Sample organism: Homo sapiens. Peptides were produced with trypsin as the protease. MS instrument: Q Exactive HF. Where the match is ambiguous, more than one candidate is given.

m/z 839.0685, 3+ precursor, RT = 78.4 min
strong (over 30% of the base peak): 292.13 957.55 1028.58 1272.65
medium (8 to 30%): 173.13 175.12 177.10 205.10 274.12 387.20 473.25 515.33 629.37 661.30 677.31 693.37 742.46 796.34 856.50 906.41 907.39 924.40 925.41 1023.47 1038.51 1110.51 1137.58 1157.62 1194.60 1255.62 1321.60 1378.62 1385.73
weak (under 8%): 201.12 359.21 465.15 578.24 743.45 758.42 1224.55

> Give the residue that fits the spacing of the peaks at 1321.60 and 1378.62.
The spacing comes out at 57.02. That corresponds to glycine (G), residue mass 57.02.

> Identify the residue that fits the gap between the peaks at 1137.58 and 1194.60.
The residue matching the gap of 57.02 is glycine (G), residue mass 57.02.

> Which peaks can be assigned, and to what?
- 473.25: y4
- 796.34: y6 +C[Carbamidomethyl]Y
- 924.40: y7 +Q
- 1023.47: y8 +V
- 1110.51: y9 +S
- 1224.55: y10 +N
- 1321.60: y11 +P
- 661.30: y11²⁺
- 1378.62: y12 +G
- 677.31: b6
- 925.41: b8 +FT
- 1038.51: b9 +I
- 1137.58: b10 +V
- 1194.60: b11 +G

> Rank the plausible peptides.
FSC[Carbamidomethyl]KPGFTIVGPNSVQC[Carbamidomethyl]YHFGL (prob. 99%)

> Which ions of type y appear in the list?
y4, y6, y7, y8, y9, y10, y11 and y12.

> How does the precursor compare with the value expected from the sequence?
The m/z calculates to 839.0681, so the error is +0.5 ppm.